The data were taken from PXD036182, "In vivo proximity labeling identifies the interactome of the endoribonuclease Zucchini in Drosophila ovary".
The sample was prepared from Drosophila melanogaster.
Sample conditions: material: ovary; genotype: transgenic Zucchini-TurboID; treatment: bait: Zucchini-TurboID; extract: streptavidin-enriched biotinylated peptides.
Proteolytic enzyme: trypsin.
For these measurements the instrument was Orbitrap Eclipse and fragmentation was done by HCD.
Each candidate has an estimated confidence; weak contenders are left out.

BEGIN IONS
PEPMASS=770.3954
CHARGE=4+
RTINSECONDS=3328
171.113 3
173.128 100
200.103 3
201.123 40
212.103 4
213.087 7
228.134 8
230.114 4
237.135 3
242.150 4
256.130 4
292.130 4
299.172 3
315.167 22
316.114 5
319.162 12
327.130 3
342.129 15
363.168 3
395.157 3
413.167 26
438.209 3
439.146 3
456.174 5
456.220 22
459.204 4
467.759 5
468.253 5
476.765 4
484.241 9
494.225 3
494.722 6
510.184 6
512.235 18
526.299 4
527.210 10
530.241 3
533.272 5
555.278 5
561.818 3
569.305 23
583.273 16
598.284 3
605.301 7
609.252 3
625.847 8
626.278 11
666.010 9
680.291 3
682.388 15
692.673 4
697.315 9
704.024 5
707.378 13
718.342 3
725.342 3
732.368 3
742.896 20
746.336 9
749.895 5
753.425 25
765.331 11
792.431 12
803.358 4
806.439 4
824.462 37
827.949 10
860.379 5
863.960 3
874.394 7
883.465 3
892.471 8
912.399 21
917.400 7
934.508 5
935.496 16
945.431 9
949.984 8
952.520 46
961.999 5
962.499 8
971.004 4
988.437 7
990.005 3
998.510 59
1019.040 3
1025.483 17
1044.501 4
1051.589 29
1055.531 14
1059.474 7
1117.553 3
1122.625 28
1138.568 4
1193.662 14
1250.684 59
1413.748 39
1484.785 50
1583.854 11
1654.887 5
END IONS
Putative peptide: VHC(+57.02)LNTLFSK(+57.02)LQINQSIIFC(+57.02)NSTQR
P(correct): 0.30
Other possibilities: -
Interpreted peaks:
mz,ion
237.14,b2
484.24,b8-H2O++
605.30,y5
725.34,b6
749.90,b12++
765.33,y6
806.44,b13++
912.40,y7
962.00,b16-H2O++
962.50,b16-NH3++
971.00,b16++
1019.04,b17-NH3++
1025.48,y8
1138.57,y9